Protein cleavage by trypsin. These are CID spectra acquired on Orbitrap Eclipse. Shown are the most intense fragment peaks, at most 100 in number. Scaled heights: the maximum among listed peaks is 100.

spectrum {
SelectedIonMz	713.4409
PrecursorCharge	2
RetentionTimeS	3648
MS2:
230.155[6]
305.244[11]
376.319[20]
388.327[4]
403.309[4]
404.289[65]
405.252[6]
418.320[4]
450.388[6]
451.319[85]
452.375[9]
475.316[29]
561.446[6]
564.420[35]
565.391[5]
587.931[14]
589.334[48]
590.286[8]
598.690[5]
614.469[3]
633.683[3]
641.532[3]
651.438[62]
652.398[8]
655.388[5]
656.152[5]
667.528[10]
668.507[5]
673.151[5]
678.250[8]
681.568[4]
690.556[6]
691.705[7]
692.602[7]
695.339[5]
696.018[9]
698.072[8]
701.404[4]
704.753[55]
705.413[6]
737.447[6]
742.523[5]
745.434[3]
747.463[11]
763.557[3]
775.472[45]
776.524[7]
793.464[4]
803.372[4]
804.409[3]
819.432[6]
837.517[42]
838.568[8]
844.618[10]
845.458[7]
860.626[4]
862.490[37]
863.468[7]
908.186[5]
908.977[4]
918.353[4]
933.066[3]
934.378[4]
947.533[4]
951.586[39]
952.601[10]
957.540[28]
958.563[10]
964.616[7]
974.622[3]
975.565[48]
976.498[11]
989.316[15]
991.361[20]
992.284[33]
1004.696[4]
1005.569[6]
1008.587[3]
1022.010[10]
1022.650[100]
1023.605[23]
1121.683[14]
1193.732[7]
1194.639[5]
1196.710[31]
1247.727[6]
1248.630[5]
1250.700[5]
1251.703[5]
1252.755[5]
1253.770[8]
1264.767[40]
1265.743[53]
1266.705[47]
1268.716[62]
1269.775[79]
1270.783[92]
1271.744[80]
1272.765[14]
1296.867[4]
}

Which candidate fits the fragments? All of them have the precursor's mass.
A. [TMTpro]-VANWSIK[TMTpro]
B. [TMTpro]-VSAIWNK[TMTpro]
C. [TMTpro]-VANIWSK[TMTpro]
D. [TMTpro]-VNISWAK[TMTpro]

A: [TMTpro]-VANWSIK[TMTpro].

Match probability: 0.99
Peak labels: 404.289 b1, 451.319 y1, 475.316 b2, 564.420 y2, 651.438 y3, 747.463 a4, 775.472 b4, 837.517 y4, 845.458 b5-NH3, 862.490 b5, 951.586 y5, 952.601 y5 13C, 957.540 b6-H2O, 958.563 b6-NH3, 975.565 b6, 1005.569 y6-NH3